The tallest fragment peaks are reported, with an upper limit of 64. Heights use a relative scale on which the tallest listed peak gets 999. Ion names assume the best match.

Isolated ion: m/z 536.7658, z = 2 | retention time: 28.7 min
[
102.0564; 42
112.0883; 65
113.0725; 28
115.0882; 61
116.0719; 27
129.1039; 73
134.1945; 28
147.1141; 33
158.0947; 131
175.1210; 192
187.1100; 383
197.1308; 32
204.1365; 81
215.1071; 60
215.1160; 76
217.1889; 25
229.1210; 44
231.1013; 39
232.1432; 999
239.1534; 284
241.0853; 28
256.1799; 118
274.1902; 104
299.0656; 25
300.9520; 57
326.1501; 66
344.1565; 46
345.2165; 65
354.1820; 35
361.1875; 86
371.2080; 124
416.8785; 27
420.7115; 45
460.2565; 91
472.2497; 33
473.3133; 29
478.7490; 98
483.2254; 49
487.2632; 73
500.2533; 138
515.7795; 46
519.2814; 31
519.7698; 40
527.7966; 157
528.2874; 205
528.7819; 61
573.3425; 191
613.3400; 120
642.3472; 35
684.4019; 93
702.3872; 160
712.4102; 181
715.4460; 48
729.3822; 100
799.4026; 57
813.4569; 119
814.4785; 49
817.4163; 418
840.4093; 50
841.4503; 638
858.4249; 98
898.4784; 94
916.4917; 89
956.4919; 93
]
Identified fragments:
| m/z | ion |
|---|---|
| 147.1141 | y1 +K |
| 204.1365 | y2 +G |
| 642.3472 | y6 |
| 729.3822 | y7 +S |
| 858.4249 | y8 +E |
| 215.1071 | b2 +DV |
| 129.1039 | y1-H2O |
| 840.4093 | y8-H2O |
| 420.7115 | y8-H2O^2+ |
| 187.1100 | a2 |
| 102.0564 | Imm-E |
Candidates, best first:
- DVESGHMIGK | good
PTMs: none | Calculated mass: 1071.5019 Da | Precursor error: +14.1 ppm | Matched intensity: 14% | Stretches of unproven order: D1-V2, G5-I8
Further peaks fit a co-eluting peptide: VRDELVEGR (2+, m/z 536.80): y1 175.1210, y2 232.1432, b2 256.1799, y3 361.1875, b3 371.2080, y4 460.2565, b4 500.2533, y5 573.3425, b5 613.3400, y6 702.3872, b6 712.4102, y7 817.4163, b7 841.4503, b8 898.4784

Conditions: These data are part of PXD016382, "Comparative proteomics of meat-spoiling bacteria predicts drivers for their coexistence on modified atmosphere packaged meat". The sample: material: bacterial cells; medium: meat simulation medium; time: exponential growth phase. The protein sample was treated with trypsin for digestion. Spectra from Q Exactive HF-X, fragmentation method HCD.